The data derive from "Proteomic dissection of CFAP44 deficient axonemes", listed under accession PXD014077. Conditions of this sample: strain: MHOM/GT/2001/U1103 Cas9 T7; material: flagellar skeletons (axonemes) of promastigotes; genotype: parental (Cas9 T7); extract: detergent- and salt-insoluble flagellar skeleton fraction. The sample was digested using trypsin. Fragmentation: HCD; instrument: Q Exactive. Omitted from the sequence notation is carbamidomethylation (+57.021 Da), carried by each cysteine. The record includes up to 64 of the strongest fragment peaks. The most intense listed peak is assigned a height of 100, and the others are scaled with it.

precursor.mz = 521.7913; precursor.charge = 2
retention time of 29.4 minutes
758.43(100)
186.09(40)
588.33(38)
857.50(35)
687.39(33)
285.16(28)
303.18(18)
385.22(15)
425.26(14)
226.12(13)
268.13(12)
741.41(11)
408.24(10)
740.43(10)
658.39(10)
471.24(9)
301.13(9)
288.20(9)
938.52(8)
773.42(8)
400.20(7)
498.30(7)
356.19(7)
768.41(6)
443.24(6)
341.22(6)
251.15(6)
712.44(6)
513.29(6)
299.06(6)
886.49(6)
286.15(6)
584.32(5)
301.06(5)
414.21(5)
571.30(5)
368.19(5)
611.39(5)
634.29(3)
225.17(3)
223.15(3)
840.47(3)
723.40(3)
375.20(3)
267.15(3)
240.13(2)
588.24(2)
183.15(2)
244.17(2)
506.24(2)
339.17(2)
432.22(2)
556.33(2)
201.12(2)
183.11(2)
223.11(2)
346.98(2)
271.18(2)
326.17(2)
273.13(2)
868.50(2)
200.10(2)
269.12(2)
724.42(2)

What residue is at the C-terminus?
R, that is, arginine.

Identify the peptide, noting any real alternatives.
#1 NAVAVYHLR (firm, 99%)

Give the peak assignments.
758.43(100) y6
186.09(40) b2
588.33(38) y4
857.50(35) y7
687.39(33) y5
285.16(28) b3
303.18(18) unknown
385.22(15) unknown
425.26(14) y3
226.12(13) unknown
268.13(12) b3-NH3
741.41(11) y6-NH3
408.24(10) y3-NH3
740.43(10) unknown
658.39(10) unknown
471.24(9) internal-AVYH
301.13(9) internal-YH
288.20(9) y2
938.52(8) unknown
773.42(8) unknown
400.20(7) internal-VYH
498.30(7) unknown
356.19(7) b4
768.41(6) unknown
443.24(6) unknown
341.22(6) internal-AVAV
251.15(6) internal-HL
712.44(6) unknown
513.29(6) unknown
299.06(6) unknown
886.49(6) unknown
286.15(6) y4-NH3++
584.32(5) unknown
301.06(5) unknown
414.21(5) internal-YHL
571.30(5) y4-NH3
368.19(5) unknown
611.39(5) unknown
634.29(3) unknown
225.17(3) unknown
223.15(3) internal-HL-CO
840.47(3) y7-NH3
723.40(3) unknown
375.20(3) unknown
267.15(3) b3-H2O
240.13(2) unknown
588.24(2) unknown
183.15(2) unknown
244.17(2) unknown
506.24(2) unknown
339.17(2) b4-NH3
432.22(2) unknown
556.33(2) unknown
201.12(2) unknown
183.11(2) unknown
223.11(2) unknown
346.98(2) unknown
271.18(2) y2-NH3
326.17(2) unknown
273.13(2) internal-YH-CO
868.50(2) unknown
200.10(2) unknown
269.12(2) unknown
724.42(2) unknown

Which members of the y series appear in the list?
y2, y3, y4, y5, y6 and y7.